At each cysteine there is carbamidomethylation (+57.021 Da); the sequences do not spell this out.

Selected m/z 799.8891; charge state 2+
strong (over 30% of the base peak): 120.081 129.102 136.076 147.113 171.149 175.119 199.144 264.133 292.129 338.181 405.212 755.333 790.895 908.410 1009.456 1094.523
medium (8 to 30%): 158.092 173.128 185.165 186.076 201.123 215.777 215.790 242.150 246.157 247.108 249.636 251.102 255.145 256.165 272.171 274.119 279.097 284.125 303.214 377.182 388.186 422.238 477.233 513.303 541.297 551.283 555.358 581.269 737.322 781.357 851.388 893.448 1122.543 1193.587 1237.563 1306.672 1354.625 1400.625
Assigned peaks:
m/z 120.08: imm F
m/z 129.10: y1-H2O
m/z 136.08: imm Y
m/z 147.11: y1
m/z 171.15: a2
m/z 199.14: b2
m/z 251.10: YN[Deamidated]-CO internal
m/z 279.10: YN[Deamidated] internal
m/z 405.21: y4-NH3
m/z 422.24: y4
m/z 477.23: b4
m/z 551.28: y5
m/z 851.39: y8
m/z 908.41: y9
m/z 1009.46: y10
m/z 1122.54: y11
m/z 1237.56: y12
m/z 1400.63: y13
Call: VVYN[Deamidated]ITGGNEEGAFK 99%
Modifications: deamidation on N4
Molecular formula: C71H107N17O25
Monoisotopic mass: 1597.7624 Da
Mass error: +0.8 ppm
Bonds covered: 9 of 14
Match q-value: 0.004
Protein: Protocadherin fat-like protein (M1SUQ8)
Organism: Stylophora pistillata
Neutral mass: 1597.764 Da
Order not shown by the fragments: G8-E10, G12-F14

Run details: The peptides come from proteins digested with trypsin. Data were collected on Q Exactive HF.